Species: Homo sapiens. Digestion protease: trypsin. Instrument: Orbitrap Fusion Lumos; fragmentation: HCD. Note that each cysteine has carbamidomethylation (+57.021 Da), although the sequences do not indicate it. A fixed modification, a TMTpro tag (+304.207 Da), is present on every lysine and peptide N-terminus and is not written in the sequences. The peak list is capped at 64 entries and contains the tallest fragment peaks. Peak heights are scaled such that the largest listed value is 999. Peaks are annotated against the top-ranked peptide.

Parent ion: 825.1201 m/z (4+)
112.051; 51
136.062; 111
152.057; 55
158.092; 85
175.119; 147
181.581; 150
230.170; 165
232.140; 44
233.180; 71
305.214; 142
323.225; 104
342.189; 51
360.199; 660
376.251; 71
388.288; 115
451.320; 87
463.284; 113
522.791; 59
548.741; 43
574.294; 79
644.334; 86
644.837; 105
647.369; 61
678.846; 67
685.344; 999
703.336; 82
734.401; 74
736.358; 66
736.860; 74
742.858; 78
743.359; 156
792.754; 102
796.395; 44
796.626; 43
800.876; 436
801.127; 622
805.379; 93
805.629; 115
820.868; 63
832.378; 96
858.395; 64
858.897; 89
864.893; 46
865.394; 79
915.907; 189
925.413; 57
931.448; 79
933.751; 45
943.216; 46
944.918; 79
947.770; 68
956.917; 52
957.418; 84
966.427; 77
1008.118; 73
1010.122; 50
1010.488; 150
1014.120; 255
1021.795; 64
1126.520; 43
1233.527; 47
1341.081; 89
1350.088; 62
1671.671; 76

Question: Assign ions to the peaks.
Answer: y1 +R (175.119), y2 +G (232.140), y3 +Q (360.199), y5 +VD (574.294), y6 +E (703.336), y7 +E (832.378), y8 +V (931.448), y12²⁺ (685.344), y13²⁺ +D (742.858), y15²⁺ +ED (864.893), b1 +A (376.251), b2 +S (463.284), b4 +PS (647.369), b5 +S (734.401), b8²⁺ +PGR (522.791), b10²⁺ +QD (644.334), y1-NH3 (158.092), y3-H2O (342.189), y17-H3PO4²⁺ (956.917), b11-H3PO4²⁺ (678.846), b12-H3PO4²⁺ (736.358), b13-H3PO4²⁺ (800.876), b14-H3PO4²⁺ (858.395), b15-H3PO4²⁺ (915.907), prec-NH3⁴⁺ (820.868), cleaved tag (305.214), b10²⁺+i (644.837), b12-H3PO4²⁺+i (736.860), b14-H3PO4²⁺+i (858.897), y15²⁺+i (865.394), y17-H3PO4²⁺+i (957.418)

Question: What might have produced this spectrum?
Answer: ASPSSPGRQDS(+79.97)DEDDGPQRVEEVDQGR
Match confidence: almost certain
Competing matches: none close

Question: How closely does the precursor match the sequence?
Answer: Using the theoretical m/z of 825.1199, one obtains an error of +0.3 ppm.